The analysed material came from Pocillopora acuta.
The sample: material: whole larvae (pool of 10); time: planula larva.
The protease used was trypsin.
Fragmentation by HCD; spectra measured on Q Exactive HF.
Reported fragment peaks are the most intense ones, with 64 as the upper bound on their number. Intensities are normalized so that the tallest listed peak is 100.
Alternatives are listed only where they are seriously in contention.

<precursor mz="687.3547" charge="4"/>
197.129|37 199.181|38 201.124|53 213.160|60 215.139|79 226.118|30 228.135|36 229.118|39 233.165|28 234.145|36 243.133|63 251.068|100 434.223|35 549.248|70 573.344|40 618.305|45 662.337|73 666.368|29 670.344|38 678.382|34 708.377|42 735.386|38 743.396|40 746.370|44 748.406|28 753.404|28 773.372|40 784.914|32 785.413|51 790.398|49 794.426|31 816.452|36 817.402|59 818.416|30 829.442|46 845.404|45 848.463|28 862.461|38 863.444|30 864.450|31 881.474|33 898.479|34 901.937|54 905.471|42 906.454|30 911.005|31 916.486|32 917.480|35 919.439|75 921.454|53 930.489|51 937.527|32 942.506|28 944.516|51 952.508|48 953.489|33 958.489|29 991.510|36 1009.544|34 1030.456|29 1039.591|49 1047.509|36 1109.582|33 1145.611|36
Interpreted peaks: 234.145 is y2 +SK, 434.223 is y4 +AE, 549.248 is y5 +D, 662.337 is y6 +L, 790.398 is y7 +Q, 919.439 is y8 +E, 1047.509 is y9 +Q, 618.305 is b5, 746.370 is b6 +Q, 817.402 is b7 +A, 930.489 is b8 +L, 743.396 is b13^2, 773.372 is y7-NH3, 1030.456 is y9-NH3, 753.404 is b7-CH4SO, 784.914 is b14-H2O^2, 785.413 is b14-NH3^2
Peptide call: NRM(ox)TVQALENKLATLQEQLDAESK
Chance of being right: 0.99
Other possibilities: none
Formula: C114H196N34O42S | Calculated monoisotopic mass: 2745.3967 Da | Error: -2.6 ppm | Explained intensity: 30% | Cleavages seen: 12 of 23 | Precursor neutral mass: 2745.390 Da | Order not fixed by the main ion series: N1-V5, E9-A13, T14-L15, A21-E22, S23-K24